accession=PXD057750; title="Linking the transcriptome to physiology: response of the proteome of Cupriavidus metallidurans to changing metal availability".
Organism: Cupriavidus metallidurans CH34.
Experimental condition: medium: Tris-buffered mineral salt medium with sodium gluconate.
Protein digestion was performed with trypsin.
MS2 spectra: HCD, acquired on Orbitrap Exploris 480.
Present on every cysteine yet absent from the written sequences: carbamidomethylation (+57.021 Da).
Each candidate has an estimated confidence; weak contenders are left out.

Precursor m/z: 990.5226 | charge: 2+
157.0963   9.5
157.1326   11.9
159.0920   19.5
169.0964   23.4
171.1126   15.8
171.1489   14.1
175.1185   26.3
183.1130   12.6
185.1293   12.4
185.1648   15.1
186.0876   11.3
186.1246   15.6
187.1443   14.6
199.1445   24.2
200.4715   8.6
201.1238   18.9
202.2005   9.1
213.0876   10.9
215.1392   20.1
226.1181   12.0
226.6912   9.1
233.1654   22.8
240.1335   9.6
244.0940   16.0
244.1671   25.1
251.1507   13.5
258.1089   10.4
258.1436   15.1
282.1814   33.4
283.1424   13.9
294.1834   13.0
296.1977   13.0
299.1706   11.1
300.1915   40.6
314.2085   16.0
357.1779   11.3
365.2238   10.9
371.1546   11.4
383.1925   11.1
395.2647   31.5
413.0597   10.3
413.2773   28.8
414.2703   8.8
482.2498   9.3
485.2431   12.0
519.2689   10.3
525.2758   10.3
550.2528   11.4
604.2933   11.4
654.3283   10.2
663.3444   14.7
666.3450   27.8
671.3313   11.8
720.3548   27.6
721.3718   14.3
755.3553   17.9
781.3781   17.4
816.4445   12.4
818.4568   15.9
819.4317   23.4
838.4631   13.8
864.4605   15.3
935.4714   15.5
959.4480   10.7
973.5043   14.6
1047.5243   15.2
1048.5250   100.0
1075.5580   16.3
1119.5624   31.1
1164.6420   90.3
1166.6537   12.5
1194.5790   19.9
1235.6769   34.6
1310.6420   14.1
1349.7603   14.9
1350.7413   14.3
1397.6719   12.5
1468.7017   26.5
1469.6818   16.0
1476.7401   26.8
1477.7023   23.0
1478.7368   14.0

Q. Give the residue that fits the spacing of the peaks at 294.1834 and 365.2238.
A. The observed gap, 71.0404, agrees with the residue mass of alanine (A), 71.0371.

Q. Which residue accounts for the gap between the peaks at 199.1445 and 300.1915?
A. The two peaks differ by 101.0470; this matches threonine (T), residue mass 101.0477.

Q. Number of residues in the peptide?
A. The peptide is 19 residues long.

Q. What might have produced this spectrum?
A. VVTLVADYAPGIDAETAFK
How sure: 0.99
Other contenders: none found

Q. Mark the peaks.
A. y2 +FK 294.1834, y3 +A 365.2238, y6 +AET 666.3450, y7 +D 781.3781, y10 +PGI 1048.5250, y11 +A 1119.5624, y13 +DY 1397.6719, y14 +A 1468.7017, b2 +VV 199.1445, b3 +T 300.1915, b4 +L 413.2773, b3-H2O 282.1814, b4-H2O 395.2647, a2 171.1489, int(APG) 226.1181, int(VTL-H2O) 296.1977, int(VTL) 314.2085, int(GIDA) 357.1779, int(PGID) 383.1925

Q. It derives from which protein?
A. ABC transporter substrate binding protein (Rmet_4775, Q1LDY9), residues 167 to 185.

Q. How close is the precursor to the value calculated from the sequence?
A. The deviation from the calculated m/z of 990.5199 is +2.8 ppm.

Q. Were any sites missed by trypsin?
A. There are none.